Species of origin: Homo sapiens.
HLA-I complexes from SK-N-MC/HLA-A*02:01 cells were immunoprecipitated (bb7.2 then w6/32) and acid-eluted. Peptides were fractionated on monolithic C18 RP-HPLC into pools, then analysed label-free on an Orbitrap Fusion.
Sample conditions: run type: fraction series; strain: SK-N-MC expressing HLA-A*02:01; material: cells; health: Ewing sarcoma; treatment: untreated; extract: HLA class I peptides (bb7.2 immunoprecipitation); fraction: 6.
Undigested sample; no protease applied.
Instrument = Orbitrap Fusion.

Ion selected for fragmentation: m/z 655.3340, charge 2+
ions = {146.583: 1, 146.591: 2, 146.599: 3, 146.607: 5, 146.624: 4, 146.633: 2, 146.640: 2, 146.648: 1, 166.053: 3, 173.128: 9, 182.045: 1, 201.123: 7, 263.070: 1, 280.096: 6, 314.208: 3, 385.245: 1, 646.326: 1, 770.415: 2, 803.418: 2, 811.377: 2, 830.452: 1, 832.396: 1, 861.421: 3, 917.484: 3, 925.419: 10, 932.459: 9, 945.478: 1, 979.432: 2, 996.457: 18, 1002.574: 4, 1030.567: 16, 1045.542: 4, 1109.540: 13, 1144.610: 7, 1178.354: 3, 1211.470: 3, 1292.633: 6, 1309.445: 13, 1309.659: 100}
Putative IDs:
* SLIANDRFINM[Oxidation]	firm
Molecular formula: C56H92N16O18S | Explained intensity: 81% | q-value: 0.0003 | Protein: Exportin-T (XPOT, O43592) | Residues: 219-229 | Taxon: Homo sapiens
Annotated peaks: 166.05 is y1+; 173.13 is a2+; 201.12 is b2+; 263.07 is y2-NH3+; 280.10 is y2+; 314.21 is b3+; 385.25 is b4+; 646.33 is precursor-H2O++; 770.42 is b7+; 811.38 is y6+; 861.42 is y7-CH4SO+; 917.48 is b8+; 925.42 is y7+; 932.46 is y8-CH4SO+; 979.43 is y8-NH3+; 996.46 is y8+; 1002.57 is a9+; 1030.57 is b9+; 1045.54 is y9-CH4SO+; 1109.54 is y9+; 1144.61 is b10+; 1309.66 is precursor+